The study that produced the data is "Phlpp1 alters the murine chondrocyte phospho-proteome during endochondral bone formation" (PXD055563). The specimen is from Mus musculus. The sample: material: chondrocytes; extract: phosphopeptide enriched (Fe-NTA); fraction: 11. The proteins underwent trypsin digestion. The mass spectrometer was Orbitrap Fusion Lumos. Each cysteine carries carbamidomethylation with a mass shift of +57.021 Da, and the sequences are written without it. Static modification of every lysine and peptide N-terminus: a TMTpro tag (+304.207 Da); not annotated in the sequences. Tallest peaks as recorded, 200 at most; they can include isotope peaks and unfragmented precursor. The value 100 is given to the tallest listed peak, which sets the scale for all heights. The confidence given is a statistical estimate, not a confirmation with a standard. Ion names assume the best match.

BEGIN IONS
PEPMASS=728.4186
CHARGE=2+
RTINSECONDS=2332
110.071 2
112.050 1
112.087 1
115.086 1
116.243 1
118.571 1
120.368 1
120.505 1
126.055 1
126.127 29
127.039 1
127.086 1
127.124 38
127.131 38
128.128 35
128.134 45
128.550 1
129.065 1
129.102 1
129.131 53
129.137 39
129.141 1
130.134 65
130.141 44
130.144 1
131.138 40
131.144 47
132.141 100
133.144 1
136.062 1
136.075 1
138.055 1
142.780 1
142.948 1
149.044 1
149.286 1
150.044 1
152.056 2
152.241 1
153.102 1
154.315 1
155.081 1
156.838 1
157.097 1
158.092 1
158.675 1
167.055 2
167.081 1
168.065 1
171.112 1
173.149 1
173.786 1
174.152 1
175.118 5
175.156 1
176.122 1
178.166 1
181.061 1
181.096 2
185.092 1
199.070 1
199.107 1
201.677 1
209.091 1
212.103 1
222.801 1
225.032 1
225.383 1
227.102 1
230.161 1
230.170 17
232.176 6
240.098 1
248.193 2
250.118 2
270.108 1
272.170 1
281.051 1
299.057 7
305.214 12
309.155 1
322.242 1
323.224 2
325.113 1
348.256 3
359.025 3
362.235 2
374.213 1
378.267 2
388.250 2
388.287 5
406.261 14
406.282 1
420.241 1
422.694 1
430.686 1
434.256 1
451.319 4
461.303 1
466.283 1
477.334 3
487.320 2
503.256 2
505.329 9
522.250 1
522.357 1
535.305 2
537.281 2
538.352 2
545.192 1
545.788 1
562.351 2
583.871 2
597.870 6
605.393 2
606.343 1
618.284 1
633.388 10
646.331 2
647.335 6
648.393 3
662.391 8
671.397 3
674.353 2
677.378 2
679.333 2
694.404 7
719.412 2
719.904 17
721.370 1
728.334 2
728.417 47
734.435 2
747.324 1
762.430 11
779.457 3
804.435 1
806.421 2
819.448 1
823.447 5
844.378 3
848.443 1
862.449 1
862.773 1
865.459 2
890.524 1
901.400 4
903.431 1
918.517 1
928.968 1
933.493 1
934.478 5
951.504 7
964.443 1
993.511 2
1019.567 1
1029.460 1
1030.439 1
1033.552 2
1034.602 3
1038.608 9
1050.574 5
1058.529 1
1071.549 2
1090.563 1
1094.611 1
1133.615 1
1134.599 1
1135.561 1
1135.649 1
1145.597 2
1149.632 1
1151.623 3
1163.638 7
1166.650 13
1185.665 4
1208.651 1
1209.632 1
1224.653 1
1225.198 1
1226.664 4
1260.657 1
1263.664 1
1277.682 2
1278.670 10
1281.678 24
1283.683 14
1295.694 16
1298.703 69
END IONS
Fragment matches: y3 +KEN at 694.404, y4 +E at 823.447, y5 +Q at 951.504, y6 +V at 1050.574, b1 +T at 406.261, b2 +V at 505.329, b3 +Q at 633.388, b4 +E at 762.430, b5^2 +K at 597.870, b6^2 +E at 662.391, y3-NH3 at 677.378, y4-NH3 at 806.421, y5-H2O at 933.493, y5-NH3 at 934.478, y6-NH3 at 1033.552, b2-H2O at 487.320, a1 at 378.267, a2 at 477.334, a3 at 605.393, a4 at 734.435, parent-H2O^2 at 719.412, parent-NH3^2 at 719.904, parent^2 at 728.417, internal-QEKE at 819.448, intact tag at 305.214, reporter ion at 126.127, reporter ion at 127.124, reporter ion at 127.131, reporter ion at 128.128, reporter ion at 128.134, reporter ion at 129.131, reporter ion at 129.137, reporter ion at 129.141, reporter ion at 130.134, reporter ion at 130.141, reporter ion at 130.144, reporter ion at 131.138, reporter ion at 131.144, reporter ion at 132.141, reporter ion at 133.144
Best candidate: TVQEKEN (confidence 0.99)
Calculated mass: 1454.8226 Da; Error: +0.0 ppm; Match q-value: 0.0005; From protein: Large ribosomal subunit protein uL2 (Rpl8, P62918); Position in protein: 251-257; Measured neutral mass: 1454.823 Da